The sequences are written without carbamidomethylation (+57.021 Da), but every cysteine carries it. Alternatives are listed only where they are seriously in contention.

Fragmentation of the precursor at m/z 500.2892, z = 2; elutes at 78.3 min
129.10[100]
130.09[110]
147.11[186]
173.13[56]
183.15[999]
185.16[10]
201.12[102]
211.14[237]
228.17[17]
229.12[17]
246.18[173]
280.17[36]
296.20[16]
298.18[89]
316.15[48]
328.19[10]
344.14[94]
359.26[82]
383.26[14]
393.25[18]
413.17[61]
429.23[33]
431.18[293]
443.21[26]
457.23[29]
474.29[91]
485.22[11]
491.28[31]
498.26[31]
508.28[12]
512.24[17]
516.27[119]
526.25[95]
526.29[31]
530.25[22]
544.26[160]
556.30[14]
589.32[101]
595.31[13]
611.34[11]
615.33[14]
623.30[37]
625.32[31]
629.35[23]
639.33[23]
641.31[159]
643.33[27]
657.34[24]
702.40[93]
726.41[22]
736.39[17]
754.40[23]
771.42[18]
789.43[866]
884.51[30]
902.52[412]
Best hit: PLSIDDIVK [very high, 99%]
Calculated mass: 998.5648 Da
Precursor mass error: -1.0 ppm
Backbone bonds with an ion: 8 of 8
Measured neutral mass: 998.564 Da
Residues whose order the peaks leave open: none
Peak identities: y1 at 147.11; y2 at 246.18; y3 at 359.26; y4 at 474.29; y5 at 589.32; y6 at 702.40; y7 at 789.43; y8 at 902.52; b2 at 211.14; b3 at 298.18; b5 at 526.29; b6 at 641.31; b7 at 754.40; y1-H2O at 129.10; y1-NH3 at 130.09; y2-H2O at 228.17; y7-H2O at 771.42; y8-H2O at 884.51; b3-H2O at 280.17; b4-H2O at 393.25; b5-H2O at 508.28; b6-H2O at 623.30; b7-H2O at 736.39; a2 at 183.15; a7 at 726.41; parent-H2O^2+ at 491.28; internal-LS-CO at 173.13; internal-LS at 201.12; internal-ID at 229.12; internal-SID at 316.15; internal-DIV at 328.19; internal-IDD at 344.14; internal-LSID at 429.23; internal-SIDD at 431.18; internal-DDIV at 443.21; internal-IDDI at 457.23

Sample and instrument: The proteins had been digested by trypsin. Acquired on Orbitrap Exploris 480 with HCD.